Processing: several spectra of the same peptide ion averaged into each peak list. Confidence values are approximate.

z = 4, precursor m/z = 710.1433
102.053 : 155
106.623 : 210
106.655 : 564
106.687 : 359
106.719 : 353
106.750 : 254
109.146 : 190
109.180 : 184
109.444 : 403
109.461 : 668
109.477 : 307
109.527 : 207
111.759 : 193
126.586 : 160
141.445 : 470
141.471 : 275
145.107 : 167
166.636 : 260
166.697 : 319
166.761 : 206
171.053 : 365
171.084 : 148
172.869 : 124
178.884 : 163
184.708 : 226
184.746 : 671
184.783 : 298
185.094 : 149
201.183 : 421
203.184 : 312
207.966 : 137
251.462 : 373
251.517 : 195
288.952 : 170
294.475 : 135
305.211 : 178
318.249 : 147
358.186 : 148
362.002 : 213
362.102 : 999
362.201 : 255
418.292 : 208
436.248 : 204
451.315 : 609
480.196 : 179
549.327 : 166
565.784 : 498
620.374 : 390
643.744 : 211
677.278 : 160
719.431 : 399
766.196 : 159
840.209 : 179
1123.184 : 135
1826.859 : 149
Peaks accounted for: y1 at 451.315 | b1 at 436.248 | b2 at 549.327 | b3 at 620.374 | b4 at 719.431 | imm E at 102.053 | tag ion at 305.211
Call: [iTRAQ8plex]-MLAVLEQNILW[Oxidation]VNPDC[Carbamidomethyl]GLK[iTRAQ8plex] [probable, 90%]
Modified residues: an iTRAQ 8-plex tag on the N-terminus, oxidation on W11, carbamidomethylation on C16 and an iTRAQ 8-plex tag on K19
Theoretical neutral mass: 2836.5441 Da
Residues the ladder does not order: L5-L18

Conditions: This sample is of Arabidopsis thaliana origin. Fragmentation type: HCD.